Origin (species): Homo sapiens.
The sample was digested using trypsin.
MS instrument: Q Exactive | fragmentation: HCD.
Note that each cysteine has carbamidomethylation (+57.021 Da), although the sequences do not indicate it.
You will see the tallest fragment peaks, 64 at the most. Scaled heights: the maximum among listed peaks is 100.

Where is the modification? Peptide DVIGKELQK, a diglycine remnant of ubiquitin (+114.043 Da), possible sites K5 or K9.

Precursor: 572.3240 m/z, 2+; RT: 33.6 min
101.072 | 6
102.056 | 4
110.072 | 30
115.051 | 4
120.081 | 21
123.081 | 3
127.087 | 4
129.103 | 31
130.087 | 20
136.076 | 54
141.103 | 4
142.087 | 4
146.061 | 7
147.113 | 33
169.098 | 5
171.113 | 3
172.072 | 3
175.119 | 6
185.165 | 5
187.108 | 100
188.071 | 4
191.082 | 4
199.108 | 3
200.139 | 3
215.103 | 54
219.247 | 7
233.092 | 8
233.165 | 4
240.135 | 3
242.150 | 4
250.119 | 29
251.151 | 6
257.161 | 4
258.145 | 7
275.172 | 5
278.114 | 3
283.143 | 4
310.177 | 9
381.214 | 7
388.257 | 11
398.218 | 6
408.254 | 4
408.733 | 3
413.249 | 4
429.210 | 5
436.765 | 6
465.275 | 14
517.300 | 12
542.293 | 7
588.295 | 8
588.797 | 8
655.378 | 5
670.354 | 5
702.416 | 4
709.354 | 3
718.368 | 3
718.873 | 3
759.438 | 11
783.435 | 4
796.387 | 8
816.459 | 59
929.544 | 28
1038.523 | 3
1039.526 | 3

It sits on K5: DVIGK[GG]ELQK. Checked against y1 at 147.113, y3 at 388.257 and y4 at 517.300: K5 fits, no fit for K9.

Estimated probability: 0.99
Interpreted peaks: immonium Q (101.072), immonium E (102.056), y1-H2O (129.103), y1-NH3 (130.087), y1 (147.113), int. IG (171.113), a2 (187.108), b2 (215.103), int. LQ (242.150), y2-H2O (257.161), y2-NH3 (258.145), y2 (275.172), b3-H2O (310.177), y3 (388.257), y6++ (408.733), int. IGK[GG] (413.249), int. GK[GG]E (429.210), y7++ (465.275), y4 (517.300), int. IGK[GG]E (542.293), y5 (759.438), y6 (816.459), y7 (929.544)